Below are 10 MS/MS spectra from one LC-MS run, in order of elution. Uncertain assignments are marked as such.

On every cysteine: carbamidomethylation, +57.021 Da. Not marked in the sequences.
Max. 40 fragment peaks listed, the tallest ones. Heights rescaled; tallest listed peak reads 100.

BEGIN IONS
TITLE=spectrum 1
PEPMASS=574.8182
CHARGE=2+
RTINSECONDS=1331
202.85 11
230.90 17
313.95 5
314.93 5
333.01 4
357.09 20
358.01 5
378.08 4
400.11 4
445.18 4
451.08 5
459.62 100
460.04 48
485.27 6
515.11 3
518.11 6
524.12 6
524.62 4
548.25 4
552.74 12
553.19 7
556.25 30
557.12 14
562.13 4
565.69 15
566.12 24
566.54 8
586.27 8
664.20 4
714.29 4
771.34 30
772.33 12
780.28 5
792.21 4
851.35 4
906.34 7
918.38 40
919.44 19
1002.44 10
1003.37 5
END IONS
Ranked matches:
  TEFGQTKPLK - confident, 99%
Monoisotopic mass: 1147.6237 Da; Precursor error: -1.6 ppm; Measured neutral mass: 1147.622 Da
Peak annotations: 357.09 (y3), 485.27 (y4), 586.27 (y5), 714.29 (y6), 771.34 (y7), 918.38 (y8), 459.62 (y8^2+), 524.12 (y9^2+), 230.90 (b2), 378.08 (b3), 664.20 (b6), 792.21 (b7), 1002.44 (b9), 202.85 (a2), 565.69 (prec-18^2+), 358.01 (y3 isotope), 772.33 (y7 isotope), 919.44 (y8 isotope), 1003.37 (b9 isotope)

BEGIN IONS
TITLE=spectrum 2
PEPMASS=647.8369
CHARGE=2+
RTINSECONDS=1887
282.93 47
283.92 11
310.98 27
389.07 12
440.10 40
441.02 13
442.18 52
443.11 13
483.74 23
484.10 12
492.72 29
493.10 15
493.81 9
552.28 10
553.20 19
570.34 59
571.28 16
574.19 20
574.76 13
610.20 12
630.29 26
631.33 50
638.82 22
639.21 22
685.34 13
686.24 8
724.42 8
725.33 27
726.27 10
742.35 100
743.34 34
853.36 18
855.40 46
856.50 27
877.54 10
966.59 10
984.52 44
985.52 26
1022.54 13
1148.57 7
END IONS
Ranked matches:
  FYELGDKPPTK - confident, 99%
Monoisotopic mass: 1293.6605 Da; Precursor error: -1.0 ppm; Measured neutral mass: 1293.659 Da
Peak annotations: 442.18 (y4), 570.34 (y5), 685.34 (y6), 742.35 (y7), 855.40 (y8), 984.52 (y9), 492.72 (y9^2+), 574.19 (y10^2+), 310.98 (b2), 440.10 (b3), 553.20 (b4), 610.20 (b5), 853.36 (b7), 1148.57 (b10), 552.28 (y5-18), 724.42 (y7-18), 483.74 (y9-18^2+), 725.33 (b6 or y7-17), 638.82 (prec-18^2+), 441.02 (b3 isotope), 443.11 (y4 isotope), 571.28 (y5 isotope), 743.34 (y7 isotope), 856.50 (y8 isotope), 985.52 (y9 isotope)

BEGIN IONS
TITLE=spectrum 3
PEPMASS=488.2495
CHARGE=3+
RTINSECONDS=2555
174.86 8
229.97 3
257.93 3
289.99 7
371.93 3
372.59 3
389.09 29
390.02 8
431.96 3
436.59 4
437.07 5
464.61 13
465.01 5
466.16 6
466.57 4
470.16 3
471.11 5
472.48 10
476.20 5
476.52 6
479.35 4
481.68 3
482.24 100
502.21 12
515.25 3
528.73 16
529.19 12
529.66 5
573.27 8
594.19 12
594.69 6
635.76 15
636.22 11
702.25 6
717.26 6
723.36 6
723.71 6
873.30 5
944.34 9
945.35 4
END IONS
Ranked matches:
  QFMKPEEALVDR - confident, 99%
Monoisotopic mass: 1461.7286 Da; Precursor error: -1.3 ppm; Measured neutral mass: 1461.727 Da
Peak annotations: 174.86 (y1), 289.99 (y2), 389.09 (y3), 502.21 (y4), 573.27 (y5), 702.25 (y6), 464.61 (y8^2+), 594.19 (y10^2+), 257.93 (b2-18), 873.30 (b7-17), 436.59 (b7-18^2+), 944.34 (b8-17), 635.76 (b11-18^2+), 472.48 (b8-18^2+ or b8-17^2+), 528.73 (y9^2+ or b9-18^2+), 482.24 (prec-18^3+), 945.35 (b8-17 isotope)

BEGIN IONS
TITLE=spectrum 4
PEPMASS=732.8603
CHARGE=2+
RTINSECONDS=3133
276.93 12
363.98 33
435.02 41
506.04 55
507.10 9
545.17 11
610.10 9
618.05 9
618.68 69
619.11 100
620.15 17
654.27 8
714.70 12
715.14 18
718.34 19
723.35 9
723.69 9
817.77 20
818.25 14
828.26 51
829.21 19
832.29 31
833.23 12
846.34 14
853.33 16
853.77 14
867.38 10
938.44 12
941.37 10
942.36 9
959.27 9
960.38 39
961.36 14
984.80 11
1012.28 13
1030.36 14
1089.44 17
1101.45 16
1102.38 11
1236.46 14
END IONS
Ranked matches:
  EVFEQNVLAAGCK - confident, 99%
Monoisotopic mass: 1463.7079 Da; Precursor error: -1.2 ppm; Measured neutral mass: 1463.706 Da
Peak annotations: 363.98 (y3), 435.02 (y4), 506.04 (y5), 619.11 (y6), 718.34 (y7), 832.29 (y8), 960.38 (y9), 1089.44 (y10), 545.17 (y10^2+), 1236.46 (y11), 618.68 (y11^2+), 846.34 (b7), 959.27 (b8), 1030.36 (b9), 1101.45 (b10), 828.26 (b7-18), 941.37 (b8-18), 1012.28 (b9-18), 818.25 (a7), 723.69 (prec-18^2+), 507.10 (y5 isotope), 620.15 (y6 isotope), 833.23 (y8 isotope), 961.36 (y9 isotope), 1102.38 (b10 isotope)

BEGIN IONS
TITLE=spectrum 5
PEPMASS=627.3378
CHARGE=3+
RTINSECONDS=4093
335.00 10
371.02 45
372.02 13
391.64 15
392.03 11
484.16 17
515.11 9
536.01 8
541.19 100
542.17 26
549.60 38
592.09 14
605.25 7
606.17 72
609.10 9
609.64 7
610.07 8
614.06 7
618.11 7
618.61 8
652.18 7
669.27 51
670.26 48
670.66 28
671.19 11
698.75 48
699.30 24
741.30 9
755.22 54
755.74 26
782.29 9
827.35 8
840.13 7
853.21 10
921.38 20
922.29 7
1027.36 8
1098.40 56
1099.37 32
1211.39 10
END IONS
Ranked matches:
  AYDQVVHDVAIQGLPVR - fairly confident, 90%
Monoisotopic mass: 1878.9952 Da; Precursor error: -1.9 ppm; Measured neutral mass: 1878.992 Da
Peak annotations: 371.02 (y3), 484.16 (y4), 541.19 (y5), 669.27 (y6), 335.00 (y6^2+), 782.29 (y7), 391.64 (y7^2+), 1027.36 (b9), 1098.40 (b10), 549.60 (b10^2+), 1211.39 (b11), 606.17 (b11^2+), 670.66 (b12^2+), 698.75 (b13^2+), 755.22 (b14^2+), 853.21 (b16^2+), 372.02 (y3 isotope), 542.17 (y5 isotope), 1099.37 (b10 isotope)

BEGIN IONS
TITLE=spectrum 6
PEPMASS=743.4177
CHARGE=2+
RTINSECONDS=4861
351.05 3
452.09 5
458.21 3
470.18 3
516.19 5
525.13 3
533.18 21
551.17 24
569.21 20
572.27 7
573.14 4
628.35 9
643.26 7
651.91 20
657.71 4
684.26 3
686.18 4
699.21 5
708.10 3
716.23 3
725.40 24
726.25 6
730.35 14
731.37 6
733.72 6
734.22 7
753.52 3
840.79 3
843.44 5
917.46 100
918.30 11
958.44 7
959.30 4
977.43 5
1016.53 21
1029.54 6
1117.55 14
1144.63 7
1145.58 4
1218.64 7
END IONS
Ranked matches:
  GPLTTVPFGELGAVK - fairly confident, 90%
Monoisotopic mass: 1484.8239 Da; Precursor error: -2.0 ppm; Measured neutral mass: 1484.821 Da
Peak annotations: 917.46 (y9), 1016.53 (y10), 1117.55 (y11), 1218.64 (y12), 470.18 (b5), 569.21 (b6), 551.17 (b6-18), 918.30 (y9 isotope)

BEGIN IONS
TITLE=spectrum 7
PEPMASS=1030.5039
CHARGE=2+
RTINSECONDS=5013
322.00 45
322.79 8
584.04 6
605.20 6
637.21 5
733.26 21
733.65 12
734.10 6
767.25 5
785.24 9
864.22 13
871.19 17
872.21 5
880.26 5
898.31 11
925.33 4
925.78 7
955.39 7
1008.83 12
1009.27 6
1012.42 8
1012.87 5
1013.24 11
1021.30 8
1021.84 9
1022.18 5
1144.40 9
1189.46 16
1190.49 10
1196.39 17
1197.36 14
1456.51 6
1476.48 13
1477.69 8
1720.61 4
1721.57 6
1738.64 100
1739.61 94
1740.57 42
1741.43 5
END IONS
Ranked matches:
  [-17.0265]-QVPTGEIRPVEGTEFDFR - fairly confident, 90%
Monoisotopic mass: 2059.0011 Da; Precursor error: -3.8 ppm; Measured neutral mass: 2058.993 Da
Peak annotations: 322.00 (y2), 584.04 (y4), 871.19 (y7), 1196.39 (y10), 733.26 (y12^2+), 925.78 (y16^2+), 864.22 (b8), 1189.46 (b11), 1476.48 (b14), 1738.64 (b16), 1720.61 (b16-18), 1721.57 (b16-17), 1021.30 (prec-18^2+), 872.21 (y7 isotope), 1190.49 (b11 isotope), 1197.36 (y10 isotope), 1739.61 (b16 isotope)

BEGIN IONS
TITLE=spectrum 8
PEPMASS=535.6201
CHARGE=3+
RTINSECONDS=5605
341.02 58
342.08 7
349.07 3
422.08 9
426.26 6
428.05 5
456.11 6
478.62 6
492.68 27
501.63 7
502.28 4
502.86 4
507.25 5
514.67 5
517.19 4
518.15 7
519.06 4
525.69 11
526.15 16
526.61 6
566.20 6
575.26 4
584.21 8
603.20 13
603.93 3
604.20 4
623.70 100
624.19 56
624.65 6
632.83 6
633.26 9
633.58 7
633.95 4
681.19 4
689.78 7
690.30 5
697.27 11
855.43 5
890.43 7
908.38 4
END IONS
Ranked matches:
  HLVSFIGTFFDPPK - confident, 99%
Monoisotopic mass: 1603.8399 Da; Precursor error: -0.9 ppm; Measured neutral mass: 1603.838 Da
Peak annotations: 341.02 (y3), 456.11 (y4), 603.20 (y5), 426.26 (y7^2+), 908.38 (y8), 584.21 (b5), 697.27 (b6), 349.07 (b6^2+), 855.43 (b8), 501.63 (b9^2+), 575.26 (b10^2+), 633.26 (b11^2+), 681.19 (b12^2+), 492.68 (b9-18^2+), 623.70 (b11-18^2+)

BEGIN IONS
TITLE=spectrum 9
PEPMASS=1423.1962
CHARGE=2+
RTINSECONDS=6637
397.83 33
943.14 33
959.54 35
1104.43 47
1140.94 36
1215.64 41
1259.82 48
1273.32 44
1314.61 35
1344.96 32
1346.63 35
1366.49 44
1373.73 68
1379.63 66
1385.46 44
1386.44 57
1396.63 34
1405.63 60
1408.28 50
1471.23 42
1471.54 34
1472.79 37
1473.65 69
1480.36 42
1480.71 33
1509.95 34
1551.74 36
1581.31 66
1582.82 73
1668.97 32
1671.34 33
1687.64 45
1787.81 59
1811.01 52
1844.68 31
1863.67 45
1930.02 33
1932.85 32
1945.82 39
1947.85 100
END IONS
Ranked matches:
  SALELSGAAVCVQSGTTTELNLADYFK - tentative, 60%
  something else - tentative, 40%
Measured neutral mass: 2844.378 Da
Peak annotations: 1314.61 (y11), 1472.79 (y13), 1687.64 (y15), 1379.63 (y26^2+), 1373.73 (b14)

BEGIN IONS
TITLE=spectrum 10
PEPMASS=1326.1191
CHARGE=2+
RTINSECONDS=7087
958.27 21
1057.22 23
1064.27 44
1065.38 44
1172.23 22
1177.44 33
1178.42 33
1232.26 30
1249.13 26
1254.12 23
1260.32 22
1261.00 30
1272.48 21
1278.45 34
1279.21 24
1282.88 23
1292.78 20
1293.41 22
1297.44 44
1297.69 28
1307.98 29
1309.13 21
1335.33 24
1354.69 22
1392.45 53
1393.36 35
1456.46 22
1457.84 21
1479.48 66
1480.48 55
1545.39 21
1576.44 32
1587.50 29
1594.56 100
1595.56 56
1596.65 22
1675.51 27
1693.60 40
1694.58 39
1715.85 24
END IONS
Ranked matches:
  DCLLIDDIVDSGGTLCNAADAMLAK - fairly confident, 90%
Monoisotopic mass: 2650.2288 Da; Precursor error: -2.0 ppm; Measured neutral mass: 2650.224 Da
Peak annotations: 1064.27 (y10), 1177.44 (y11), 1278.45 (y12), 1335.33 (y13), 1392.45 (y14), 1479.48 (y15), 1594.56 (y16), 1693.60 (y17), 958.27 (b8), 1057.22 (b9), 1172.23 (b10), 1587.50 (b15), 1456.46 (b14-18), 1393.36 (y14 isotope), 1480.48 (y15 isotope), 1595.56 (y16 isotope), 1694.58 (y17 isotope)

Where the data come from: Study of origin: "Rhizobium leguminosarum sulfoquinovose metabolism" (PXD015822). The sample was taken from Rhizobium cf. leguminosarum. Recorded for this sample: material: whole cell lysate; treatment: sulfoquinovose. Protease: trypsin. These are CID spectra acquired on LTQ Orbitrap Elite. Low-resolution MS/MS; allow 0.5 m/z on fragment masses.